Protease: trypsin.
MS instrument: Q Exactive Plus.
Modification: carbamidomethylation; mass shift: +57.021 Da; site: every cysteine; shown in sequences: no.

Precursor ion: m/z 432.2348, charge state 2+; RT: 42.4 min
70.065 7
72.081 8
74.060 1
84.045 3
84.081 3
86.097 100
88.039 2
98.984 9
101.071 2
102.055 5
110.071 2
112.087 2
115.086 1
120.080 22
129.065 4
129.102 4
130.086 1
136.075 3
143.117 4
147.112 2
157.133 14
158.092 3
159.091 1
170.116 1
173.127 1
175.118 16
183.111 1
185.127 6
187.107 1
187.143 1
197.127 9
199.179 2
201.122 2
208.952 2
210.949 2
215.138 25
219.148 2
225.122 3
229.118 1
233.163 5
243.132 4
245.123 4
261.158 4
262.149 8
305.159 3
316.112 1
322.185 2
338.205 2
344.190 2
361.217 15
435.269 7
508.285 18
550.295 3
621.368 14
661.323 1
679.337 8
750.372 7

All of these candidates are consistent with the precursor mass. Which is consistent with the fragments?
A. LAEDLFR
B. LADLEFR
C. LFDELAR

The answer is A. The b and y ions that match come to 7 for A, 5 for B and 3 for C.

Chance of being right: 0.99
Annotated peaks:
  175.118 y1+
  322.185 y2+
  435.269 y3+
  550.295 y4+
  679.337 y5+
  750.372 y6+
  185.127 b2+
  158.092 y1-NH3+
  305.159 y2-NH3+
  661.323 y5-H2O+
  157.133 a2+
  201.122 DL-CO internal
  229.118 DL internal
  233.163 LF-CO internal
  261.158 LF internal
  316.112 AED internal
  84.045 Imm-E-H2O
  86.097 Imm-L/I
  88.039 Imm-D
  102.055 Imm-E
  112.087 Imm-R-NH3
  120.080 Imm-F